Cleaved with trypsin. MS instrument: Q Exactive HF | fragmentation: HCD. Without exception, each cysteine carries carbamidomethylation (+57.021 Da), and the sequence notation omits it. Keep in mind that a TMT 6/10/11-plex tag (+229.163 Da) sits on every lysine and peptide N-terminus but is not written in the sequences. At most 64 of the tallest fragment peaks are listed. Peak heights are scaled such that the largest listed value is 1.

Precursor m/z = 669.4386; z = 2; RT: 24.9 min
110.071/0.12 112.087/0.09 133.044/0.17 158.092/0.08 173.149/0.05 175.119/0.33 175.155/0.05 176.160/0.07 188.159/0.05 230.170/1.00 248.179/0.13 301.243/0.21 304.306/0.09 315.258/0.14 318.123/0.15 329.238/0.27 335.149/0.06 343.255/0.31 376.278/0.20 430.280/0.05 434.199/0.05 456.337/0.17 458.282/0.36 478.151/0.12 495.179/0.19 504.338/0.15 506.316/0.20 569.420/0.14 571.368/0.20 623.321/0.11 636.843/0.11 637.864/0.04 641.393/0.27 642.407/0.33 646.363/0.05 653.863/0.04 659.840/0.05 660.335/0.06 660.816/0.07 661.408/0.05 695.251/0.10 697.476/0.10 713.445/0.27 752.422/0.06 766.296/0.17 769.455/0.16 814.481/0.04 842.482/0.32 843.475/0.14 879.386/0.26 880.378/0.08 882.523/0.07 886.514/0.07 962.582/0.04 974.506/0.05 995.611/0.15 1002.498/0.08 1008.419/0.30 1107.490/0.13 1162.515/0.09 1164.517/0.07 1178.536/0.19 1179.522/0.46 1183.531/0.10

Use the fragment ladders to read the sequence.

The 2+ precursor ion, m/z 669.4386, has neutral mass 1336.863 Da.

Here is the y series, read from the C-terminus and starting from water plus a proton (19.018):
y1 376.278: +357.260 = K(+229.16)
y2 504.338: +128.060 = Q
y3 641.393: +137.055 = H
y4 769.455: +128.062 = Q
y5 882.523: +113.068 = L/I
y6 995.611: +113.088 = L/I
MH+ - last y ion: 342.26 = L/I with the terminal +229.16

In the b series, reading runs from the N-terminus and begins at a proton (1.007):
b1 343.255: +342.248 = L/I with the terminal +229.16
b2 456.337: +113.082 = L/I
b3 569.420: +113.083 = L/I
b4 697.476: +128.056 = Q
b6 962.582: +265.106 = a gap that may be H + Q (this step gives no order)
Last b -> MH+ - H2O (whole peptide): 357.28 = K(+229.16)

Matched to ILIQHQK, 1336.860 Da calc. These steps cannot tell L from I.

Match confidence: 99%
Peaks accounted for:
imm(H)	110.071
cleaved tag	230.170
a_1	315.258
b_1	343.255
y_1	376.278
b_2	456.337
y_2	504.338
b_3	569.420
y_3	641.393
b_4	697.476
y_4-NH3	752.422
y_4	769.455
y_5	882.523
b_6	962.582
y_6	995.611